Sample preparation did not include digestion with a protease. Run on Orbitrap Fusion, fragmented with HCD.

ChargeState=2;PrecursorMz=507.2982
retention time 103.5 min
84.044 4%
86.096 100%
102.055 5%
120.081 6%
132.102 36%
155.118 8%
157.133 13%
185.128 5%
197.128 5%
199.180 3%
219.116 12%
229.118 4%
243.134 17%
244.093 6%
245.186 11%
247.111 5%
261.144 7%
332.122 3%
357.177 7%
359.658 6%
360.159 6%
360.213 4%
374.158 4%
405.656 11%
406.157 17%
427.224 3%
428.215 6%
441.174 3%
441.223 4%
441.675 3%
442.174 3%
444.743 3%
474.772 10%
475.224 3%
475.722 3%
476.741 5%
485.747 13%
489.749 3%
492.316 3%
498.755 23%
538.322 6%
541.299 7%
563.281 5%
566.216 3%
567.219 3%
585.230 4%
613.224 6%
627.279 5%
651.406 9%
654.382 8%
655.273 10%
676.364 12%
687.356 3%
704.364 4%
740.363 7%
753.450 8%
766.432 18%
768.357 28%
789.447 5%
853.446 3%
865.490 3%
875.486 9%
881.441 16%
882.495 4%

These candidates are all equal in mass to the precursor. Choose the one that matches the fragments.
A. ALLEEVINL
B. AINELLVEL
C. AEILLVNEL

(B)
b and y ions matched in the spectrum: 3 for A, 9 for B and 4 for C.

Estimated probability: 0.99
Annotation: 86.10 [imm. L/I], 132.10 [y1], 243.13 [y2-H2O], 157.13 [a2], 753.45 [b7], 654.38 [b6], 541.30 [b5], 261.14 [y2], 357.18 [int(INE)], 428.22 [b4], 102.06 [imm. E], 185.13 [b2], 882.50 [b8], 360.21 [y3], 84.04 [imm. E-H2O]